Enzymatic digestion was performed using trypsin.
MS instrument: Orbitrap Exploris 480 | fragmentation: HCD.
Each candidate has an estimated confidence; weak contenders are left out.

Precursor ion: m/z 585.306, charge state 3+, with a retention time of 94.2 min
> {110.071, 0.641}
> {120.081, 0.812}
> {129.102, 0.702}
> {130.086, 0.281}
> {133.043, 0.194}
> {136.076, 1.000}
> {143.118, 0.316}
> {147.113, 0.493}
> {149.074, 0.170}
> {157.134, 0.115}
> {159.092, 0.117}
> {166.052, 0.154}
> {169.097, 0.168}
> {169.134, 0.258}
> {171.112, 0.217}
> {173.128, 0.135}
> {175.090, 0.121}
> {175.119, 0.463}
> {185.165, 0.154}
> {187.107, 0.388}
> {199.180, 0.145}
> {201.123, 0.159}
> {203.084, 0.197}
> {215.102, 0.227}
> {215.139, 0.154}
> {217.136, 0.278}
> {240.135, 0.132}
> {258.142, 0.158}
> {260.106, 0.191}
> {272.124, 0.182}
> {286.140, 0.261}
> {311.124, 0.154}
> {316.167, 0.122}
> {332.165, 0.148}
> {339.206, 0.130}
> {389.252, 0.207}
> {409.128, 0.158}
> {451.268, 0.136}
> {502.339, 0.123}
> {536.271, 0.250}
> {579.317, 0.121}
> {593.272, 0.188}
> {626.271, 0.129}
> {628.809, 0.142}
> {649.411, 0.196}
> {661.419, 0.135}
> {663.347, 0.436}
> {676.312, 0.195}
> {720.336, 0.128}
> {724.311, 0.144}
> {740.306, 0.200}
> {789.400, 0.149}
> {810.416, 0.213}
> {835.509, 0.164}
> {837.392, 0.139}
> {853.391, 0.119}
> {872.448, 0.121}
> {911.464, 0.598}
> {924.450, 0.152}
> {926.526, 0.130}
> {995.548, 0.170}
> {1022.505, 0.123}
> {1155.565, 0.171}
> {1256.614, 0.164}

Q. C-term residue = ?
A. K (lysine).

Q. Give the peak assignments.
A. 120.081: F immonium; 129.102: y1-H2O; 130.086: y1-NH3; 133.043: C(cam) immonium; 147.113: y1; 187.107: a2; 215.102: b2; 272.124: b3; 286.140: DGL internal; 389.252: y3; 502.339: y4; 628.809: y10++; 649.411: y5; 835.509: y7; 995.548: y8; 1155.565: y9; 1256.614: y10

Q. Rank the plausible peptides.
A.
#1 VDGLLTC[Carbamidomethyl]C[Carbamidomethyl]SVFINKK | 99%

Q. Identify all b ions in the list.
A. b2 and b3.

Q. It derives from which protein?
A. N(G),N(G)-dimethylarginine dimethylaminohydrolase 1 (Ddah1, Q9CWS0), residues 268 to 282.

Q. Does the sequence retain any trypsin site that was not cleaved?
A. 1: after K14.